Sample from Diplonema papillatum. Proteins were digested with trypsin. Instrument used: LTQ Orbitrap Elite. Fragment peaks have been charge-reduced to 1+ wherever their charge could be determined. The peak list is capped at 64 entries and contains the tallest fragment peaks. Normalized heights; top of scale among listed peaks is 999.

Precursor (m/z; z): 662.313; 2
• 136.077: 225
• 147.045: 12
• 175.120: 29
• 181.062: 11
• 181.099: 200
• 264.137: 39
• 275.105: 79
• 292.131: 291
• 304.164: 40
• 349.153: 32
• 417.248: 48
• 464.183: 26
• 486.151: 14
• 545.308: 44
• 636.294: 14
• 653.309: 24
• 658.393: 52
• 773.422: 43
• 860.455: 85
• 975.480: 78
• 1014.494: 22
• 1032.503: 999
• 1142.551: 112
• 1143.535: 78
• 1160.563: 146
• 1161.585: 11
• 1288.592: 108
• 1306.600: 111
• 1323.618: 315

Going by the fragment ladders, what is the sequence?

The precursor's neutral mass is 1322.611 Da, given m/z 662.313 and charge 2+.

y ladder, starting at 19.018 for water plus a proton, read from the C-terminus:
y1 175.120: +156.102 = R
y2 304.164: +129.044 = E
y3 417.248: +113.084 = L/I
y4 545.308: +128.060 = Q
y5 658.393: +113.085 = L/I
y6 773.422: +115.029 = D
y7 860.455: +87.033 = S
y8 975.480: +115.025 = D
y9 1032.503: +57.023 = G
y10 1160.563: +128.060 = Q
Step from the final y ion to the whole peptide (MH+): 163.06 = Y

The b series is read from the N-terminus and starts from a proton (1.007):
b2 292.131: +291.124 = a gap (could be Q + Y, in either order)
b3 349.153: +57.022 = G
b4 464.183: +115.030 = D

Answer: the peptide is YQGDSDLQLER, with calculated mass 1322.610 Da. The masses do not tell L from I, so that choice is not read from the ladders.

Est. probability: 99%
Fragment matches: 136.077 Y immonium, 175.120 y_1, 264.137 a_2, 275.105 b_2-NH3, 292.131 b_2, 304.164 y_2, 349.153 b_3, 417.248 y_3, 464.183 b_4, 545.308 y_4, 653.309 precursor-H2O^2+, 658.393 y_5, 773.422 y_6, 860.455 y_7, 975.480 y_8, 1014.494 y_9-H2O, 1032.503 y_9, 1142.551 y_10-H2O, 1143.535 y_10-NH3, 1160.563 y_10